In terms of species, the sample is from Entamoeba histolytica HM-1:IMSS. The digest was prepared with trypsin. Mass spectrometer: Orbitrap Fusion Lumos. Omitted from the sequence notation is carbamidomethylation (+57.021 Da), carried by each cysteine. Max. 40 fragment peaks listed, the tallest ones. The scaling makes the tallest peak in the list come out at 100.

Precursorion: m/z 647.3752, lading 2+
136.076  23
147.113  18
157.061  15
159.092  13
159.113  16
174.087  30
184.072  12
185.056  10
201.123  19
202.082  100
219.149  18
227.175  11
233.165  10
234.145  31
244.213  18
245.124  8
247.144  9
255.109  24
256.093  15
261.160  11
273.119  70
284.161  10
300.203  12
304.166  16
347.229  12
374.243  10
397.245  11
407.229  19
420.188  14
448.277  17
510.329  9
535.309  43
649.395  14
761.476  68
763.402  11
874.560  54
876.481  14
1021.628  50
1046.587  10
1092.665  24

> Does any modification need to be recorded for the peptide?
No.

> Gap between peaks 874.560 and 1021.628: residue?
The match is phenylalanine (F): gap 147.068, residue mass 147.068.

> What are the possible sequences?
NSAFLLLSTISK
Estimated probability: 0.99

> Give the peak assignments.
147.113 (y1) | 174.087 (a2) | 184.072 (b2-H2O) | 185.056 (b2-NH3) | 201.123 (LS internal) | 202.082 (b2) | 227.175 (LL internal) | 233.165 (FL-CO internal) | 234.145 (y2) | 245.124 (a3) | 255.109 (b3-H2O) | 256.093 (b3-NH3) | 261.160 (FL internal) | 273.119 (b3) | 347.229 (y3) | 374.243 (FLL internal) | 420.188 (b4) | 448.277 (y4) | 535.309 (y5) | 761.476 (y7) | 874.560 (y8) | 1021.628 (y9) | 1092.665 (y10)